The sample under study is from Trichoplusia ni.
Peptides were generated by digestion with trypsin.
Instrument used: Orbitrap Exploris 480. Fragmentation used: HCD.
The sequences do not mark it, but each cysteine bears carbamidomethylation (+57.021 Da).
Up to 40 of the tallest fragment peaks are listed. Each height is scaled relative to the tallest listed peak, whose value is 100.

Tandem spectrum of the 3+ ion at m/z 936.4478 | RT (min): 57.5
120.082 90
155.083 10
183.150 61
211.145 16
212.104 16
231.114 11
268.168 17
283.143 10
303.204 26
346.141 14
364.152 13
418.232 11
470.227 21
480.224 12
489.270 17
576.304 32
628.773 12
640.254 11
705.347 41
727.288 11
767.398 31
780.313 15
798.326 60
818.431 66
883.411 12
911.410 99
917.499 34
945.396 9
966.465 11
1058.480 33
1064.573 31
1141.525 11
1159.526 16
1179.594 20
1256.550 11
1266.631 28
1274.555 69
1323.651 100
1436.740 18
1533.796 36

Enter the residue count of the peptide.
Residue count: 26.

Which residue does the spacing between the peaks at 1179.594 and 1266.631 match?
The residue matching the gap of 87.037 is serine (S), residue mass 87.032.

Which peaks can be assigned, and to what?
y3 +GVK: 303.204
y4 +D: 418.232
y5 +A: 489.270
y6 +S: 576.304
y7 +E: 705.347
y8 +I: 818.431
y9 +V: 917.499
y10 +F: 1064.573
y11 +D: 1179.594
y12 +S: 1266.631
y13 +G: 1323.651
y14 +I: 1436.740
y15 +P: 1533.796
y15^2: 767.398
b4: 480.224
b5 +C: 640.254
b6 +S: 727.288
b6^2: 364.152
b7 +A: 798.326
b8 +L: 911.410
b9 +F: 1058.480
b10 +T: 1159.526
b11 +D: 1274.555
b7-18: 780.313
b10-18: 1141.525
b11-18: 1256.550
b11-18^2: 628.773
a8: 883.411
internal-PI-28: 183.150
internal-PI: 211.145
internal-PIG: 268.168
internal-PIGSD: 470.227
immonium F: 120.082

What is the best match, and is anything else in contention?
LNHDCSALFTDPIGSDFVIESADGVK - near certain, 99%

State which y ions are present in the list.
y3, y4, y5, y6, y7, y8, y9, y10, y11, y12, y13, y14 and y15.

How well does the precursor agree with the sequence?
With a calculated m/z of 936.4446, the error comes to +3.4 ppm.

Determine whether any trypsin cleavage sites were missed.
No.